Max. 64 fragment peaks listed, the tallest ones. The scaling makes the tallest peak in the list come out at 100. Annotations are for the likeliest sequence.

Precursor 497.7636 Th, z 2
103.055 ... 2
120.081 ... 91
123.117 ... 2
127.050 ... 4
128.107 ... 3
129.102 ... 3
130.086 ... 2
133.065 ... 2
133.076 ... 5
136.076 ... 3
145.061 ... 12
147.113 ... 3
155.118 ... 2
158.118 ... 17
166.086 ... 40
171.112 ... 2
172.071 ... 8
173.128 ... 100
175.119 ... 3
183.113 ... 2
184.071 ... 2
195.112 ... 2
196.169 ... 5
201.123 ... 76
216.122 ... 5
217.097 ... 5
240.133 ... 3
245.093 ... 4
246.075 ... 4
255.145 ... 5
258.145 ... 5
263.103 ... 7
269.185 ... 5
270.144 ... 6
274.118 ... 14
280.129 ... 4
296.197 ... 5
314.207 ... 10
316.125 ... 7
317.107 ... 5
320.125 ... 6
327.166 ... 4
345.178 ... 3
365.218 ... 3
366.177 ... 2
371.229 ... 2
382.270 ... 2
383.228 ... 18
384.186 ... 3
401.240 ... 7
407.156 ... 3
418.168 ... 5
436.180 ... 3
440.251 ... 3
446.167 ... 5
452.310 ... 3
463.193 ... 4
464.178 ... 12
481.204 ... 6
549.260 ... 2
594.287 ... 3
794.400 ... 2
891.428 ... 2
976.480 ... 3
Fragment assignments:
166.086	y1
280.129	y2
481.204	y5
594.287	y6
794.400	y8
201.123	b2
314.207	b3
401.240	b4
263.103	y2-NH3
320.125	y3-NH3
407.156	y4-NH3
463.193	y5-H2O
464.178	y5-NH3
183.113	b2-H2O
296.197	b3-H2O
383.228	b4-H2O
173.128	a2
127.050	int. GS-H2O
145.061	int. GS
171.112	int. LG
172.071	int. GN
240.133	int. SLG-H2O
258.145	int. SLG
316.125	int. GSGN
345.178	int. SLGS
371.229	int. LSLG
120.081	imm(F)
Top hit: SLLSLGSGNF (prob. 99%)
Elemental formula: C44H71N11O15
Monoisotopic mass: 993.5131 Da
Protein: Dehydrogenase/reductase (SDR family) member 1 (dhrs1, Q6GQN9)
Position in protein: 301-310
Taxon: Danio rerio

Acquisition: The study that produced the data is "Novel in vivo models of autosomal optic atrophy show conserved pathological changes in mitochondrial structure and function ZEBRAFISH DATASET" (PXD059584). Material from Danio rerio was analysed. Sample details: material: larval heads. Proteins were cut into peptides with trypsin. Measurements were performed with Q Exactive as the instrument. Fragment m/z values are singly charged equivalents where a charge could be assigned, and as recorded otherwise.